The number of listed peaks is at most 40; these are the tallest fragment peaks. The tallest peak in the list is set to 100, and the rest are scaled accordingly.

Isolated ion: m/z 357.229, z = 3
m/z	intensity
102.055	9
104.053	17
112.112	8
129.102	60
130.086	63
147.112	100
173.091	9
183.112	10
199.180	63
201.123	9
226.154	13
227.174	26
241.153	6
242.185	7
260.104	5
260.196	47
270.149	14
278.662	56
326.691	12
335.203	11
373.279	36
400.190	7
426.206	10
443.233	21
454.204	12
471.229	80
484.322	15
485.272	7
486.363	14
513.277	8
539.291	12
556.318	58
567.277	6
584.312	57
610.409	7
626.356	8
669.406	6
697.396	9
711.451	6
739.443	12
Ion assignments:
* 147.112 = y1 +K
* 260.196 = y2 +I
* 373.279 = y3 +L
* 486.363 = y4 +L
* 471.229 = b4
* 584.312 = b5 +L
* 697.396 = b6 +L
* 129.102 = y1-H2O
* 130.086 = y1-NH3
* 242.185 = y2-H2O
* 454.204 = b4-NH3
* 173.091 = a2
* 443.233 = a4
* 556.318 = a5
* 669.406 = a6
* 199.180 = int(LL-CO)
* 227.174 = int(LL)
* 400.190 = int(ERN)
* 513.277 = int(ERNL)
* 102.055 = E immonium
Hits:
  AERNLLLIK	99%
Modified residues: none
Formula: C48H88N14O13
Intensity explained: 74%
Bonds covered: 5 of 8
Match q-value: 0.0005
Protein's organism: Bacillus subtilis
Peptide ends: one end was not made by the enzyme

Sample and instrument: The material is from Bacillus subtilis subsp. subtilis str. 168. Sample details: strain: 168 trp+; material: cells (intracellular proteins); extract: Lys-C digest; method: Q Exactive, HCD. Fragmentation: HCD.